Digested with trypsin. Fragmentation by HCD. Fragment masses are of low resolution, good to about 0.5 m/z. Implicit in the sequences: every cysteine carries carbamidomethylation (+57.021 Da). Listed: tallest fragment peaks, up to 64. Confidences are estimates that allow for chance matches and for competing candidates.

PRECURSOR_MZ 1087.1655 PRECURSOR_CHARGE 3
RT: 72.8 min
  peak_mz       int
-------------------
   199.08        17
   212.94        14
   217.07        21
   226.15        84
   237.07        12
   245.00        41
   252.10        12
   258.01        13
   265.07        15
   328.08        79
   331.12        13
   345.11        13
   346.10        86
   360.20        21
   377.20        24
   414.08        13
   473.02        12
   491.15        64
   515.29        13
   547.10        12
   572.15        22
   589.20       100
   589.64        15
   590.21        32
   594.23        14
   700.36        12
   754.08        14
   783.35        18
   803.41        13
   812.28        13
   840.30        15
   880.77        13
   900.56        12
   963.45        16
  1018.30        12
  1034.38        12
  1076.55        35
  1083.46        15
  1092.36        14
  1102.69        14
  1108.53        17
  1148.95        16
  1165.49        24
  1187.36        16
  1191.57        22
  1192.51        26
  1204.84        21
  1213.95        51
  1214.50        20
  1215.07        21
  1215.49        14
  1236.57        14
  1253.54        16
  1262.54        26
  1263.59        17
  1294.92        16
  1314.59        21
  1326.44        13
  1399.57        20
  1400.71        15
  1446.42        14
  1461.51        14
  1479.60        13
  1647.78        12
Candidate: DETYVPKPFDGESFTFHADICTLPDTEK 99%
PTMs: only the fixed ones
Calculated monoisotopic mass: 3258.4703 Da
Precursor error: +1.3 ppm
Matched intensity: 53%
Bonds covered: 15 of 27
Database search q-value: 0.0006
Observed mass: 3258.475 Da
Explained peaks: 217.07 a2, 245.00 b2, 258.01 y2-H2O, 328.08 b3-H2O, 346.10 b3, 377.20 y3, 491.15 b4-H2O, 589.20 y5, 700.36 y12++, 803.41 y7, 963.45 y8, 1034.38 y18++, 1076.55 y9, 1092.36 b19++ or y19++, 1148.95 b20++, 1165.49 y20++, 1191.57 y10, 1192.51 b10, 1213.95 y21++, 1262.54 y11, 1263.59 y11 13C, 1326.44 y23++, 1399.57 y12, 1400.71 y12 13C, 1647.78 y14